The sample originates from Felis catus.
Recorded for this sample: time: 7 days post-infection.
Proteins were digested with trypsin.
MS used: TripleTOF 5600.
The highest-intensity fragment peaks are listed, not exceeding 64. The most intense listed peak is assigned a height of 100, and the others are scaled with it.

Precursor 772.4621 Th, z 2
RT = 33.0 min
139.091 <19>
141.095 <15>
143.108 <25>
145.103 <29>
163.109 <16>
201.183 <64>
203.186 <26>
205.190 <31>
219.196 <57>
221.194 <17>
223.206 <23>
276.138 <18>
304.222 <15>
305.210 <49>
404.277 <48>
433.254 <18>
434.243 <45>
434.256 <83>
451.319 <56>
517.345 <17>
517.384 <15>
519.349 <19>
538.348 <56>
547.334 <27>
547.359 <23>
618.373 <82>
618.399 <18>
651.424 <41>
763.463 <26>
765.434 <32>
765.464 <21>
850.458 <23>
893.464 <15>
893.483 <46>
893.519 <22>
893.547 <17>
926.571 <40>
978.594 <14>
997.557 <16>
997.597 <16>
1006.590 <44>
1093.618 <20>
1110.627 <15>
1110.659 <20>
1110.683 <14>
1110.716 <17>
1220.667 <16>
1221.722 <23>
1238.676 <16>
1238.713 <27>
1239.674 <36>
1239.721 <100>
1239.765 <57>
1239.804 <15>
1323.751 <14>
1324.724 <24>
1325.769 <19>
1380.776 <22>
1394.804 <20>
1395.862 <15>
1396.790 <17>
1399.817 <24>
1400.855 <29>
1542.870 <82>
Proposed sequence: [+304.2054]-ELAFQISK[+304.2054] [confident]
Modifications: an iTRAQ 8-plex tag on the N-terminus and an iTRAQ 8-plex tag on K8; Chemical formula: C57[13C]14H118N16[15N]2O19; Theoretical neutral mass: 1542.9231 Da; Neutral mass: 1542.910 Da
Peaks accounted for: 305.210 cleaved tag, 434.256 b1, 451.319 y1, 519.349 a2, 538.348 y2, 547.334 b2, 618.373 b3, 651.424 y3, 763.463 parent-H2O²⁺, 765.434 b4, 893.519 b5, 926.571 y5, 978.594 a6, 997.597 y6, 1006.590 b6, 1093.618 b7, 1110.683 y7